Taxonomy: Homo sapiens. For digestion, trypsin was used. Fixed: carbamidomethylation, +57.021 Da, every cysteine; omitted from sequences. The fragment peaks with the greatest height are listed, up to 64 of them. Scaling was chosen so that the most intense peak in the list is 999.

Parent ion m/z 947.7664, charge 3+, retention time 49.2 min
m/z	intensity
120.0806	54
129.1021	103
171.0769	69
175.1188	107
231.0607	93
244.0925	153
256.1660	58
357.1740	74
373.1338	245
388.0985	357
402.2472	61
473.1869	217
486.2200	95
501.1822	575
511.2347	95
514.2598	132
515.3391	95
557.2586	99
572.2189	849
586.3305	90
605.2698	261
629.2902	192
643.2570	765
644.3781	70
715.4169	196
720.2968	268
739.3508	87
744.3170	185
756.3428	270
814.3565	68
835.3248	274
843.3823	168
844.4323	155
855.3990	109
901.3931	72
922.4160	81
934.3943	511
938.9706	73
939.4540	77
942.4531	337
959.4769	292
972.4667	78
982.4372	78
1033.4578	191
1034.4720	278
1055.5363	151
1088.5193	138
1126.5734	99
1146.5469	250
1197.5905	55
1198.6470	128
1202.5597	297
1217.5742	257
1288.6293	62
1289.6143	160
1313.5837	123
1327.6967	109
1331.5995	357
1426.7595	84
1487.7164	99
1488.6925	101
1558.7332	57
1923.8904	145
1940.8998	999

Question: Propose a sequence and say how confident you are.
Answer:
1) DQELAQESPPGMAGVENEDEAELNLR, probability 0.99

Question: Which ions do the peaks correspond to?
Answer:
m/z 1940.8998: y18
m/z 1331.5995: y11
m/z 942.4531: y8-17
m/z 1202.5597: y10
m/z 959.4769: y8
m/z 373.1338: b3
m/z 715.4169: y6
m/z 244.0925: b2
m/z 1923.8904: y18-17
m/z 1088.5193: y9
m/z 1313.5837: y11-18
m/z 175.1188: y1
m/z 557.2586: b5
m/z 1487.7164: y13
m/z 515.3391: y4
m/z 486.2200: b4
m/z 511.2347: internal PPGMAG
m/z 922.4160: y17^2+
m/z 357.1740: internal ELN
m/z 901.3931: b8
m/z 644.3781: y5
m/z 814.3565: b7
m/z 402.2472: y3
m/z 1558.7332: y14

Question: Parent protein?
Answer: Nestin (NES, P48681), residues 958 to 983.

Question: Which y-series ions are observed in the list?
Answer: y1, y3, y4, y5, y6, y8, y9, y10, y11, y13, y14, y17 and y18.